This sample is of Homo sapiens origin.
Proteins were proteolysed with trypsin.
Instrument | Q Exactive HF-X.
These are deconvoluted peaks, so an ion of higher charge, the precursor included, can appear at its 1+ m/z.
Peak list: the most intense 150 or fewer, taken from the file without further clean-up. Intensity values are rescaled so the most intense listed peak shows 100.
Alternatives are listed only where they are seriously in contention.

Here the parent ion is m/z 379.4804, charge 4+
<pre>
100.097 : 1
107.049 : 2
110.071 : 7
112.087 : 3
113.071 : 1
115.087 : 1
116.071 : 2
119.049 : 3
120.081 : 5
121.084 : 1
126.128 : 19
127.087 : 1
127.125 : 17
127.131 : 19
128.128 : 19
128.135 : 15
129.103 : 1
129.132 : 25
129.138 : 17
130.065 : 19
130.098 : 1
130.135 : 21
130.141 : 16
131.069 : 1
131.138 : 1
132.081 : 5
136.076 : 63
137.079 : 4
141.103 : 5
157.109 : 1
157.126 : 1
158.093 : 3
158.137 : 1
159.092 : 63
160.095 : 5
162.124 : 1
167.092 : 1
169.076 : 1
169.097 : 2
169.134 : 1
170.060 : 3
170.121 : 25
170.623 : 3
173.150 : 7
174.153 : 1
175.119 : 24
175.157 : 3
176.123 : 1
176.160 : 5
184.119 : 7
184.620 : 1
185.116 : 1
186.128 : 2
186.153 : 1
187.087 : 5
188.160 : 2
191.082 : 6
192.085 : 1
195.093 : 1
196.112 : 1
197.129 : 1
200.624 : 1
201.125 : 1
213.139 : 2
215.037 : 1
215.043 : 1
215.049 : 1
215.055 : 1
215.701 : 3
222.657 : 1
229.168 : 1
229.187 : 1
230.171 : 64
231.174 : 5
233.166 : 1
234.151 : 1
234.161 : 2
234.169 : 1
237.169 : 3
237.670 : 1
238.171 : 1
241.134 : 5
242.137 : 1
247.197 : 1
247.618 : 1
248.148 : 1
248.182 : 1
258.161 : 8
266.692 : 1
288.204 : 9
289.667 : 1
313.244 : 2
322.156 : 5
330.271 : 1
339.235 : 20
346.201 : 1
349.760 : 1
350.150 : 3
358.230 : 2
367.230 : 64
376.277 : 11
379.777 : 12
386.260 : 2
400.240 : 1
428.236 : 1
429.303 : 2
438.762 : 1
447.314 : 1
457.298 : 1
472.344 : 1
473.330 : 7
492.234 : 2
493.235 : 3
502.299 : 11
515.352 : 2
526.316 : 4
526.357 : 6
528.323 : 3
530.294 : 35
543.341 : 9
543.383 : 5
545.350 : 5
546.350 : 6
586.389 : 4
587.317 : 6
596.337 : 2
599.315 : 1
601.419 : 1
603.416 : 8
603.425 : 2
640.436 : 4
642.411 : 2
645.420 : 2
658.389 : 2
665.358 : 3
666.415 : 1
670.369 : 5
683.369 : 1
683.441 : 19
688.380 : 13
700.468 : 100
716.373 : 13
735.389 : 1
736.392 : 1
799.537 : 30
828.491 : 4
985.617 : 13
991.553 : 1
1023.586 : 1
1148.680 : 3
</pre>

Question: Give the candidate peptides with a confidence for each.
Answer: [+229.1629]-HYWVPAK[+229.1629]R
Probability correct: 99%

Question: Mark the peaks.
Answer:
* 700.468 = y4
* 367.230 = b1
* 230.171 = whole tag
* 159.092 = Imm-W
* 136.076 = Imm-Y
* 530.294 = b2
* 799.537 = y5
* 129.132 = reporter
* 175.119 = y1
* 130.135 = reporter
* 339.235 = a1
* 683.441 = y4-NH3
* 127.131 = reporter
* 128.128 = reporter
* 126.128 = reporter
* 129.138 = reporter
* 127.125 = reporter
* 130.141 = reporter
* 128.135 = reporter
* 688.380 = a3
* 985.617 = y6
* 716.373 = b3
* 502.299 = a2
* 603.416 = y3
* 184.119 = b1++
* 110.071 = Imm-H
* 526.357 = internal-PAK[+229.1629]
* 231.174 = whole tag M+1
* 141.103 = internal-PA-CO
* 322.156 = internal-YW-CO
* 160.095 = Imm-W M+1
* 137.079 = Imm-Y M+1
* 586.389 = y3-NH3
* 158.093 = y1-NH3
* 350.150 = internal-YW
* 112.087 = Imm-R-NH3
* 1148.680 = y7
* 169.097 = internal-PA
* 515.352 = y2-NH3
* 234.161 = y4+++
* 429.303 = internal-AK[+229.1629]
* 266.692 = y2++
* 176.123 = y1 M+1
* 131.138 = reporter
* 157.109 = y1-H2O
* 184.620 = b1++ M+1
* 169.134 = internal-VP-CO
* 197.129 = internal-VP

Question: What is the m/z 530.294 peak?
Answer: Assignment for m/z 530.294: b2, i.e. the first 2 residues (HY), charge 1+.

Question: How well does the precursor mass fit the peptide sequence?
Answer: Calculated m/z: 379.4804; error: +0.1 ppm.

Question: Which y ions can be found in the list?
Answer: y1, y2, y3, y4, y5, y6 and y7.

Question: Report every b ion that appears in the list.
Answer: b1, b2 and b3.